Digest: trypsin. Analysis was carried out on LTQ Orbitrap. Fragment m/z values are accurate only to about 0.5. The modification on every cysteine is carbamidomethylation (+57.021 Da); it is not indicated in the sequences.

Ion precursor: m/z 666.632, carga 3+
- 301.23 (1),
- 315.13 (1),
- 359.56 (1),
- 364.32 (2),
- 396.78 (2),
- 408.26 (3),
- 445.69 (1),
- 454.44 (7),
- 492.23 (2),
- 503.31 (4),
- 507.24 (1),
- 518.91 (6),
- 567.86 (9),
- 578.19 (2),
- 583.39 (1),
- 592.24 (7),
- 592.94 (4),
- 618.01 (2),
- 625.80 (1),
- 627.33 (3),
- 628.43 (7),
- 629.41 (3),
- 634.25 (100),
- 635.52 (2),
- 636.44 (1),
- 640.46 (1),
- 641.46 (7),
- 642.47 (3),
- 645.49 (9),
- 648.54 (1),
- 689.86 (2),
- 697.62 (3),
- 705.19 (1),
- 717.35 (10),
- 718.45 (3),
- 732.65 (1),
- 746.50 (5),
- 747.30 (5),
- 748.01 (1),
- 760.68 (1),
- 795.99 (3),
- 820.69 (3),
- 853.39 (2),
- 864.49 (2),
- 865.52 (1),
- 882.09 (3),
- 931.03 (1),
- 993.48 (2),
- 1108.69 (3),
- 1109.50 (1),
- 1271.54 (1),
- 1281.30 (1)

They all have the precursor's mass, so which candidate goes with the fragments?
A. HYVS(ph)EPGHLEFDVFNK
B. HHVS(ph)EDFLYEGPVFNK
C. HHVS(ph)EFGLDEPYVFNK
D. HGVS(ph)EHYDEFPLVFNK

Candidate D, HGVS(ph)EHYDEFPLVFNK. Matching the b and y ions to the spectrum gives 7 for A, 6 for B, 5 for C and 20 for D.

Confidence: firm
What each peak is:
408.26	y3+
717.35	y6+
864.49	y7+
1108.69	y9+
503.31	b8++
567.86	b9++
746.50	b12++
795.99	b13++
627.33	y10-H2O++
882.09	y15-H3PO4++
454.44	b8-H3PO4++
518.91	b9-H3PO4++
592.24	b10-H3PO4++
697.62	b12-H3PO4++
747.30	b13-H3PO4++
820.69	b14-H3PO4++
634.25	prec-H3PO4+++
718.45	y6+ 13C
865.52	y7+ 13C
1109.50	y9+ 13C